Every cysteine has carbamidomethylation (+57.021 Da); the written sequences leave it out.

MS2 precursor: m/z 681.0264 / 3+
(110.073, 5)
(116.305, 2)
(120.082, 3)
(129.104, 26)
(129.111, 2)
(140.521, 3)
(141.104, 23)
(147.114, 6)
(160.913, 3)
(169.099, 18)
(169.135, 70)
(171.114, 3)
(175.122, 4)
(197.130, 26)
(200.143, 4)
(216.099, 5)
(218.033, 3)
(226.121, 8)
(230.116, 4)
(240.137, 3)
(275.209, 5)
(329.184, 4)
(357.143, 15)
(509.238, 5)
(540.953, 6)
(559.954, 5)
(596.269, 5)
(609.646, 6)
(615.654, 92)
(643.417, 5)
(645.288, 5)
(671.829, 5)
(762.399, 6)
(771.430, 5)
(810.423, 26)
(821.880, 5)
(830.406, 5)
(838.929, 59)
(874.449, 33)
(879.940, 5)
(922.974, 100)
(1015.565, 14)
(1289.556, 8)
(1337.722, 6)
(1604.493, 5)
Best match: PVPAGPGESPHGWESPALKK
P(correct): 90%
Next best: none in contention
Formula: C93H141N25O27 | Monoisotopic mass: 2040.0429 Da | Precursor error: +7.1 ppm | Explained intensity: 80% | Bonds covered: 8 of 19 | Protein's organism: Homo sapiens | Measured neutral mass: 2040.057 Da | Order taken from the database: P1-V2, P6-H11, G12-E14, S15-L18
Peak identities: 110.073 [imm(H)], 129.104 [y1-H2O], 141.104 [PA-CO internal], 147.114 [y1], 169.099 [PA internal], 169.135 [a2], 197.130 [b2], 226.121 [PAG internal], 275.209 [y2], 509.238 [PAGPGE internal], 615.654 [y18+++], 643.417 [y6], 810.423 [y15++], 830.406 [y16-NH3++], 838.929 [y16++], 874.449 [y17++], 922.974 [y18++], 1015.565 [y9]

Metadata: The material is from Homo sapiens. Which fragmentation method? HCD.